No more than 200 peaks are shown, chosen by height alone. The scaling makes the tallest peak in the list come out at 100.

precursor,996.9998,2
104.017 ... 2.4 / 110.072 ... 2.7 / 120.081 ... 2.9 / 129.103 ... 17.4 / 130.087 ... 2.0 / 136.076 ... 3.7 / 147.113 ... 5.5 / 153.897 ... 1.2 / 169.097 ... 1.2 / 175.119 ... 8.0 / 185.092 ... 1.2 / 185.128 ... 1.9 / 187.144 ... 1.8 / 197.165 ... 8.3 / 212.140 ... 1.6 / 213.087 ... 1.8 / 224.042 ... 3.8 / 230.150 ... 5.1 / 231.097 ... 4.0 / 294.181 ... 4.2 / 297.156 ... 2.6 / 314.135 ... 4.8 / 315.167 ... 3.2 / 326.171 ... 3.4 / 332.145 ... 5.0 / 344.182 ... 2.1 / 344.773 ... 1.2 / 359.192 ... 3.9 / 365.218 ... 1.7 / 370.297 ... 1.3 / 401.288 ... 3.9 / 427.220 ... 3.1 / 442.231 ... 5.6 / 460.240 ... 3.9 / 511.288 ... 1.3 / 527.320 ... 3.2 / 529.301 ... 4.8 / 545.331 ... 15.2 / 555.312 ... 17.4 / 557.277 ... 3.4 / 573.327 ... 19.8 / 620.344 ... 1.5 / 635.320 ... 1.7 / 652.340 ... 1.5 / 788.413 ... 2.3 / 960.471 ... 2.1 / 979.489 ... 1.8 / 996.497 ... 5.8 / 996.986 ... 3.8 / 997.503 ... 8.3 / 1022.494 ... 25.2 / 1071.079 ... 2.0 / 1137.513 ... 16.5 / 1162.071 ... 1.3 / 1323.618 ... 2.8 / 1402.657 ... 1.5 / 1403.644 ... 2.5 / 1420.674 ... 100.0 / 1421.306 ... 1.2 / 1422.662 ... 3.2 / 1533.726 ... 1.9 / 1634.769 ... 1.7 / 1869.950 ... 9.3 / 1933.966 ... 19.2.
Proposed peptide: KTETIPSVN(deam)GSYLTYYR (near certain, 99%)
Modified residues: deamidation on N9 | Calculated monoisotopic mass: 1991.9840 Da | Precursor mass error: +0.5 ppm | Share of listed intensity explained: 62% | Bond coverage: 8 of 16 | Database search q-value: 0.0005 | Precursor neutral mass: 1991.985 Da
Peak annotations: 175.119 is y1; 1022.494 is y8; 1137.513 is y9; 1323.618 is y11; 1420.674 is y12; 230.150 is b2; 359.192 is b3; 460.240 is b4; 573.327 is b5; 1402.657 is y12-H2O; 1403.644 is y12-NH3; 212.140 is b2-H2O; 442.231 is b4-H2O; 555.312 is b5-H2O; 545.331 is a5; 185.092 is int(PS); 213.087 is int(TE-H2O); 231.097 is int(TE); 314.135 is int(TET-H2O); 326.171 is int(ETI-H2O); 332.145 is int(TET); 344.182 is int(ETI); 136.076 is imm. Y

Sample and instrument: The biological source of the sample is Bacillus subtilis subsp. subtilis str. 168. Conditions of this sample: strain: 168. Peptides were produced with trypsin as the protease. The spectra were recorded on Q Exactive.